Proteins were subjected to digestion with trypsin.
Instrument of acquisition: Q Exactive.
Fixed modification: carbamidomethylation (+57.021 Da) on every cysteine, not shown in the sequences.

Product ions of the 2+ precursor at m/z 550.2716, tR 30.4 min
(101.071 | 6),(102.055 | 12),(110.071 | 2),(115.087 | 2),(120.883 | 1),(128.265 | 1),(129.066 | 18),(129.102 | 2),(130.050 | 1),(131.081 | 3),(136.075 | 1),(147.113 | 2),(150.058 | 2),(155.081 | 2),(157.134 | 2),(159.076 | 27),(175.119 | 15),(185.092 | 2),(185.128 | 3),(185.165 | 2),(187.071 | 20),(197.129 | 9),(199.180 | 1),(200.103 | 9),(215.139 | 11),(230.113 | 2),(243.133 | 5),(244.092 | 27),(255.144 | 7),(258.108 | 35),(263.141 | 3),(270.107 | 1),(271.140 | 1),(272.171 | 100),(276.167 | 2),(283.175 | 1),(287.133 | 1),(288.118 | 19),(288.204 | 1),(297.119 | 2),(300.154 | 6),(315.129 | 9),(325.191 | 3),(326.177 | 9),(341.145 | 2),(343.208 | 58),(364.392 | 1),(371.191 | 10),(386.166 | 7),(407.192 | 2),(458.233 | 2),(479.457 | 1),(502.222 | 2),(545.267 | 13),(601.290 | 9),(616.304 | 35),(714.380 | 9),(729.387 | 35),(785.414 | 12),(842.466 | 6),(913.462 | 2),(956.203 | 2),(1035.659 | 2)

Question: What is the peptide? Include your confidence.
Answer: DAGAALVDDPR
Estimated confidence: secure, 99%

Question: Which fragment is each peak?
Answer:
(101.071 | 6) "int AG-28",(102.055 | 12) "?",(110.071 | 2) "?",(115.087 | 2) "?",(120.883 | 1) "?",(128.265 | 1) "?",(129.066 | 18) "int AG",(129.102 | 2) "?",(130.050 | 1) "?",(131.081 | 3) "?",(136.075 | 1) "?",(147.113 | 2) "?",(150.058 | 2) "?",(155.081 | 2) "?",(157.134 | 2) "int AL-28",(159.076 | 27) "a2",(175.119 | 15) "y1",(185.092 | 2) "?",(185.128 | 3) "int AL",(185.165 | 2) "?",(187.071 | 20) "b2",(197.129 | 9) "?",(199.180 | 1) "?",(200.103 | 9) "int AGA",(215.139 | 11) "?",(230.113 | 2) "?",(243.133 | 5) "?",(244.092 | 27) "b3",(255.144 | 7) "y2-17",(258.108 | 35) "?",(263.141 | 3) "?",(270.107 | 1) "?",(271.140 | 1) "int AGAA",(272.171 | 100) "y2",(276.167 | 2) "?",(283.175 | 1) "?",(287.133 | 1) "a4",(288.118 | 19) "?",(288.204 | 1) "?",(297.119 | 2) "b4-18",(300.154 | 6) "?",(315.129 | 9) "b4",(325.191 | 3) "?",(326.177 | 9) "?",(341.145 | 2) "?",(343.208 | 58) "?",(364.392 | 1) "?",(371.191 | 10) "?",(386.166 | 7) "b5",(407.192 | 2) "?",(458.233 | 2) "?",(479.457 | 1) "?",(502.222 | 2) "y4",(545.267 | 13) "?",(601.290 | 9) "y5",(616.304 | 35) "?",(714.380 | 9) "y6",(729.387 | 35) "?",(785.414 | 12) "y7",(842.466 | 6) "?",(913.462 | 2) "?",(956.203 | 2) "?",(1035.659 | 2) "?"

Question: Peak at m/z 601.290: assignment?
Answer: For m/z 601.290, the assignment is y5: the last 5 residues (VDDPR), charge 1+.

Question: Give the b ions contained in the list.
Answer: b2, b3, b4 and b5.

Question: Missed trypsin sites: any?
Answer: None present.